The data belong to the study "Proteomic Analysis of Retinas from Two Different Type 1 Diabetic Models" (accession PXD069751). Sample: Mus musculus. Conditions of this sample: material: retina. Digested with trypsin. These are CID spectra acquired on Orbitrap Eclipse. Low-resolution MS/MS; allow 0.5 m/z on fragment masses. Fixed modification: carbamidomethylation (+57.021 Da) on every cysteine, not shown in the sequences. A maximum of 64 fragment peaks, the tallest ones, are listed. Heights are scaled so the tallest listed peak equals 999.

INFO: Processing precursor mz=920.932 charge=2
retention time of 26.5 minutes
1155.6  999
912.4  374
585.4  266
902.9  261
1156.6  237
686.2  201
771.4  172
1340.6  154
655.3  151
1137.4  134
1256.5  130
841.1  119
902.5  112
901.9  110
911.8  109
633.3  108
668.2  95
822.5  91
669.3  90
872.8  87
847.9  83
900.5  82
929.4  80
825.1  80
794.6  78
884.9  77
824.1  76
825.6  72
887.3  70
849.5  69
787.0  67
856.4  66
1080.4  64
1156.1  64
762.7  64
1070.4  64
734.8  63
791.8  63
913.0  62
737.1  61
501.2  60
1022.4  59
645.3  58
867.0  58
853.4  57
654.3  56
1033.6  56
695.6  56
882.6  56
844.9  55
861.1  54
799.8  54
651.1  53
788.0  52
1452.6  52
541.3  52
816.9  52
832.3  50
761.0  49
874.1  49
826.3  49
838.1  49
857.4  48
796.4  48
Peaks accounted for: 585.4 y5; 771.4 y7 +GE; 929.4 y9 +GT; 1155.6 y11 +PE; 1340.6 y13 +GQ; 501.2 b5; 686.2 b7 +GQ; 1070.4 b11; 1256.5 b13 +GE; 1452.6 b15 +PV; 633.3 y12-H2O++; 541.3 b6-NH3; 668.2 b7-H2O; 911.8 precursor-H2O++
Candidates:
1) PSDSNGQPEGTGEPVELK, probability 90%
Theoretical neutral mass: 1839.8487 Da
Intensity explained: 38%
Protein match: Lens fiber major intrinsic protein (Mip, P51180)
Residues: 242-259
Species: Mus musculus